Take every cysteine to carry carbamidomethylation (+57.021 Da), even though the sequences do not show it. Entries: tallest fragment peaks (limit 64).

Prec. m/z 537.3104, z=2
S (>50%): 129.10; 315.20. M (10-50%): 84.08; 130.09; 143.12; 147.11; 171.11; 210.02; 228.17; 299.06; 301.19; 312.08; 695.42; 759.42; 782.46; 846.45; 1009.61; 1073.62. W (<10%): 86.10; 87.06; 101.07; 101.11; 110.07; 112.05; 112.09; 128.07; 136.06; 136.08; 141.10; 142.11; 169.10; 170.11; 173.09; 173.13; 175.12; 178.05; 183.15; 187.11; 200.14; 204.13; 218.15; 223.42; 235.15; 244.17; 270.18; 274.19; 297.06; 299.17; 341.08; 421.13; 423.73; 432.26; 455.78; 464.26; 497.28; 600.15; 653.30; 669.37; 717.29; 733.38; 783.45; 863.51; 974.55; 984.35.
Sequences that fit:
* VKIM(+15.99)RDPAK (0.99)
PTMs: oxidation on M4
Chemical formula: C46H84N14O13S
Theoretical neutral mass: 1072.6063 Da
Precursor error: -0.0 ppm
Bonds covered: 5 of 8
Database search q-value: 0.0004
Organism: Saccharomyces cerevisiae
Neutral mass: 1072.606 Da
Residues whose order the peaks leave open: I3-D6
Interpreted peaks:
y1-H2O: 129.10
y3: 315.20
prec: 1073.62
imm. K-NH3: 84.08
y1: 147.11
b6: 759.42
b6-CH4SO: 695.42
y7-CH4SO: 782.46
y7: 846.45
y1-NH3: 130.09
b2: 228.17
imm. L/I: 86.10
y8: 974.55
y6-CH4SO: 669.37
y2-H2O: 200.14
y2: 218.15
b8-CH4SO: 863.51
y7^2: 423.73
imm. R-NH3: 112.09
imm. K: 101.11
b8^2: 464.26

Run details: Species in the dataset: Chlamydomonas reinhardtii and Saccharomyces cerevisiae. Sample conditions: material: cell lysate; medium: full medium with 2% glucose; extract: GFP-Trap co-immunoprecipitation, on-bead tryptic digest. Cleavage enzyme: trypsin. The measurements were made on Q Exactive HF. Note that fragments of known charge are reported as if singly charged.